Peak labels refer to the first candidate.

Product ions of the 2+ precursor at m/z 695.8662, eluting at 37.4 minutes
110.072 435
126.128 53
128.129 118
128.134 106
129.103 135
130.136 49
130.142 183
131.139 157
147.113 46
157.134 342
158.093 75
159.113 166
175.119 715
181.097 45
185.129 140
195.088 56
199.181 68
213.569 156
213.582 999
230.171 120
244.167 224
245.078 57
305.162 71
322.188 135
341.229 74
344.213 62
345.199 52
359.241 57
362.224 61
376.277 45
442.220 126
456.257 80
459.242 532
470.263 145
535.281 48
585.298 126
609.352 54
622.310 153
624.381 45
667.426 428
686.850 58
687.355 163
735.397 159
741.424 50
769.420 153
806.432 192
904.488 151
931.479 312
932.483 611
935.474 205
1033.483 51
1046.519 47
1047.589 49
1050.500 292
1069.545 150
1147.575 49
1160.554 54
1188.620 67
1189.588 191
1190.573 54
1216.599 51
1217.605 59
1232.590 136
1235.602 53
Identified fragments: y1 +R 175.119; y2 +F 322.188; y3 +H 459.242; y4 +Y 622.310; y5 +I 735.397; y6 +A 806.432; y7 +E 935.474; y8 +D 1050.500; b2 +AI 185.129; b3 +R 341.229; b4 +D 456.257; b5 +E 585.298; b7 +AI 769.420; b8 +Y 932.483; b9 +H 1069.545; y1-17 158.093; y2-17 305.162; y3-17 442.220; y8-17 1033.483; a2 157.134; a7 741.424; a8 904.488; precursor-17^2+ 687.355; int DE 245.078; imm H 110.072
Proposed sequence: AIRDEAIYHFR - 99%
Modifications: none
Calculated mass: 1389.7153 Da
Intensity explained: 52%
Cleavages seen: 9 of 10
Species: Homo sapiens
Neutral mass: 1389.718 Da
Residues whose order the peaks leave open: A1-I2

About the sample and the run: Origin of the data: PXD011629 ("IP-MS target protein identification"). Recorded for this sample: material: SDS-PAGE gel band of immunoprecipitate; treatment: immunoprecipitation with monoclonal antibody; extract: antibody pull-down, in-gel digest. Digestion was done with trypsin. Precursor fragmentation: HCD.